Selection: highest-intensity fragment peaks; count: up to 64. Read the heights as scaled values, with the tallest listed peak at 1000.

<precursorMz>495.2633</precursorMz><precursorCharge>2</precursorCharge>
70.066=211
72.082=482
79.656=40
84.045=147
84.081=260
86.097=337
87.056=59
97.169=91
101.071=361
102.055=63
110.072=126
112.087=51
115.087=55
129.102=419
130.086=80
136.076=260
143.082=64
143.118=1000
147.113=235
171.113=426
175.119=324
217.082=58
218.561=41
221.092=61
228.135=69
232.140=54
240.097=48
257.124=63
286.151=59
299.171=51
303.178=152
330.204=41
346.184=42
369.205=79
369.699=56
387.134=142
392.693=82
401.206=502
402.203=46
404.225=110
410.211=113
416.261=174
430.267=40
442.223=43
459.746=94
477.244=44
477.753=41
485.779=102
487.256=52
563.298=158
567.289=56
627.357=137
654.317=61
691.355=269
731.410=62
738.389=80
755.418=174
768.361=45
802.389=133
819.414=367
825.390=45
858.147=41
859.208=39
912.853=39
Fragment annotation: 143.118 a2, 72.082 immonium V, 171.113 b2, 819.414 y6, 101.071 immonium Q, 86.097 immonium L/I, 175.119 y1, 691.355 y5, 416.261 y3, 755.418 y6-CH4SO, 563.298 y4, 303.178 y2, 84.045 immonium Q-NH3, 627.357 y5-CH4SO, 802.389 y6-NH3, 410.211 y6²⁺, 459.746 y7²⁺, 228.135 VQ internal, 257.124 QQ internal, 286.151 y2-NH3, 112.087 immonium R-NH3, 299.171 b3, 346.184 y5²⁺
Assignment: AVQQM[+15.9949]LQR, probability 0.99
Formula: C40H72N14O13S; Precursor error: -0.4 ppm; Protein: Nuclear pore complex protein Nup98-Nup96 (Nup98-96, Q9VCH5); Precursor neutral mass: 988.512 Da

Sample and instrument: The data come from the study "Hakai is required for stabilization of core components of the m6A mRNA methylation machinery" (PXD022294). Origin (species): Drosophila melanogaster. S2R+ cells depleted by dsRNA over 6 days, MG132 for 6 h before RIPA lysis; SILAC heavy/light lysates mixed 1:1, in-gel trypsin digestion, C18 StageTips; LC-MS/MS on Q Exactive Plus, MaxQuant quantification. The sample: strain: S2R+; material: cells; genotype: control knockdown (lacZ dsRNA). Digest: trypsin. The fragmentation method was HCD, and the measurements were made on Q Exactive Plus.